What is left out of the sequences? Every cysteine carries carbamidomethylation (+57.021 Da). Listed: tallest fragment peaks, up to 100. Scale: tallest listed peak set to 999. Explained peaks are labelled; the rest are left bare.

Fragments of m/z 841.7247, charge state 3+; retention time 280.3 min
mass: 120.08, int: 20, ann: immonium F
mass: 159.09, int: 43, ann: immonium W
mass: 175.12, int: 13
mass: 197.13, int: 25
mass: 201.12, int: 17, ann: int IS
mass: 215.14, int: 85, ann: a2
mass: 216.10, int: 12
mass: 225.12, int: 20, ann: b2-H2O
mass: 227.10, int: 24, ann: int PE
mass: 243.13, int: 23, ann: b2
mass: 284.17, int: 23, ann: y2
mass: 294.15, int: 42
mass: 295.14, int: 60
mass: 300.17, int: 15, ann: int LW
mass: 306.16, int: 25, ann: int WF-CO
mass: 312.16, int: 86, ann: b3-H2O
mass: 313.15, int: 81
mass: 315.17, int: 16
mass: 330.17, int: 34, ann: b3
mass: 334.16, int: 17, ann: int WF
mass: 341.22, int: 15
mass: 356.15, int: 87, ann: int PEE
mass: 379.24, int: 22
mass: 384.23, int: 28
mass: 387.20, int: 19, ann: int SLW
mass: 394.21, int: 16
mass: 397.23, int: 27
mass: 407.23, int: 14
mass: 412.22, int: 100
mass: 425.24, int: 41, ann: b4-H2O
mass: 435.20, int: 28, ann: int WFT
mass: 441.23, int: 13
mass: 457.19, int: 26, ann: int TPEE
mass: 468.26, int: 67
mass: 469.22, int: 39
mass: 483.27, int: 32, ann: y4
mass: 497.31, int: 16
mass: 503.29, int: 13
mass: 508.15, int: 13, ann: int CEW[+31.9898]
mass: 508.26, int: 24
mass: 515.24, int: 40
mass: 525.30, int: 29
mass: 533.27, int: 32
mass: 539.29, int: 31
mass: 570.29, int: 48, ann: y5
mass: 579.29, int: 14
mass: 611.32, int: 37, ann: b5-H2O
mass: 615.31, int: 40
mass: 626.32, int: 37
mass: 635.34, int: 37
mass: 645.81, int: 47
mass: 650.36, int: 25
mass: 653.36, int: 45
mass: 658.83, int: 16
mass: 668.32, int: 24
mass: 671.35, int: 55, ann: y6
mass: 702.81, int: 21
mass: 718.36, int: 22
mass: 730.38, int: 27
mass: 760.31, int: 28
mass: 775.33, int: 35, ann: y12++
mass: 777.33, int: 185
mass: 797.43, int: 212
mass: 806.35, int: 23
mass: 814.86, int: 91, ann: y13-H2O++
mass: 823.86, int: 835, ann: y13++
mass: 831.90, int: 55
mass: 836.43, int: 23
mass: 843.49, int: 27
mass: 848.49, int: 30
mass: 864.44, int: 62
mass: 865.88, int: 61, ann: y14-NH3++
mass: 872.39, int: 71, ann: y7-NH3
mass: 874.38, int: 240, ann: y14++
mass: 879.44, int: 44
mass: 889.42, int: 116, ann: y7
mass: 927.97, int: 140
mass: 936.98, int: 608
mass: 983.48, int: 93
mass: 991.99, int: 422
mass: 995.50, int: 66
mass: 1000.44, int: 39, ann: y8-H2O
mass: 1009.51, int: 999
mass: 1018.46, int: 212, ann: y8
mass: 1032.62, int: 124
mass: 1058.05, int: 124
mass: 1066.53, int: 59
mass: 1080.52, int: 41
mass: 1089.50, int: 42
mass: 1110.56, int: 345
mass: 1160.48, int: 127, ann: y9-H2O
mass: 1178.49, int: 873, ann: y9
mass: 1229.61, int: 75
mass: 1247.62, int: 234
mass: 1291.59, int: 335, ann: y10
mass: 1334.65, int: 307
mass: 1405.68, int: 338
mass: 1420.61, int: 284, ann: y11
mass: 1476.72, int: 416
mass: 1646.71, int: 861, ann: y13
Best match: EISLWFTPEEICEW[+31.9898]TSAQHK
ID confidence: 90%
PTMs: dioxidation on W14 | Calculated mass: 2522.1424 Da | Error: +3.9 ppm | Matched intensity: 44% | Bonds covered: 14 of 19 | From protein: Nucleoside diphosphate kinase (BN1205_050530, B9Q287) | Residues the ladder does not order: E1-I2, L4-F6, A17-Q18, H19-K20

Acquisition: Organisms in this study: Homo sapiens and Toxoplasma gondii RH. Sample details: strain: RH AP2XII-1 mAID / AP2XI-2 mAID; material: infected human foreskin fibroblast cells; genotype: AP2XII-1 and AP2XI-2 conditional double knockdown (auxin-inducible degron); treatment: indole-3-acetic acid (AP2 depletion); time: 48 h; medium: DMEM with 10% fetal bovine serum. Digest: trypsin. The instrument in this experiment was Q Exactive HF.